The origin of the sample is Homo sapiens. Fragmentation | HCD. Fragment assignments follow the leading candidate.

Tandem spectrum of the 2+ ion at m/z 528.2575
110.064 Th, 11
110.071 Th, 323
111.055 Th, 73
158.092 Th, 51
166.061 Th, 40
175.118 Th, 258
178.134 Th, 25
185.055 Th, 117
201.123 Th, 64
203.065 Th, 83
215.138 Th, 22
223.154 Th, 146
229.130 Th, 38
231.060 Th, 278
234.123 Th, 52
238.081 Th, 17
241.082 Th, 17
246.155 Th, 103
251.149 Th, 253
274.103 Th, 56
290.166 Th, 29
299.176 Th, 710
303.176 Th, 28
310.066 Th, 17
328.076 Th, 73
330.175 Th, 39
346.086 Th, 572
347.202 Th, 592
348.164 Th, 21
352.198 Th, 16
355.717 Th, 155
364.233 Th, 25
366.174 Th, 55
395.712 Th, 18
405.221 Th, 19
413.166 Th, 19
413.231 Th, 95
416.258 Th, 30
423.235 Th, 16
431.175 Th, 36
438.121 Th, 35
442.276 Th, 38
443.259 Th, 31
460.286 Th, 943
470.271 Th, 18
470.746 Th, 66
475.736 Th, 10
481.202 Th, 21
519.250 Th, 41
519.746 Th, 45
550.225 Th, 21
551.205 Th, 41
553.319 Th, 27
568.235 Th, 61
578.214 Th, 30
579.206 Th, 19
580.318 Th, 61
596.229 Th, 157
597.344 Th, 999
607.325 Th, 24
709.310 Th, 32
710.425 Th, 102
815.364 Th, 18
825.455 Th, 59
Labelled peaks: 175.118 y1, 246.155 y2, 347.202 y3, 460.286 y4, 597.344 y5, 299.176 y5++, 710.425 y6, 355.717 y6++, 825.455 y7, 413.231 y7++, 470.746 y8++, 231.060 b2, 346.086 b3, 596.229 b5, 709.310 b6, 158.092 y1-NH3, 229.130 y2-NH3, 330.175 y3-NH3, 442.276 y4-H2O, 443.259 y4-NH3, 580.318 y5-NH3, 328.076 b3-H2O, 578.214 b5-H2O, 203.065 a2, 568.235 a5, 519.250 precursor-H2O++, 519.746 precursor-NH3++, 215.138 internal IT, 223.154 internal IH-CO, 251.149 internal IH, 352.198 internal HIT, 364.233 internal IHI, 366.174 internal DIH, 423.235 internal HITA, 481.202 internal DDIH, 110.071 imm. H
Possible sequences:
1. DDDIHITAR (99%)
Mods: none
Theoretical neutral mass: 1054.5043 Da
Intensity explained: 88%
Bond coverage: 8 of 8
Protein: Aspartate-rich protein 1 (DRICH1, Q6PGQ1)
Position in protein: 203-211
Organism: Homo sapiens
Residues whose order the peaks leave open: none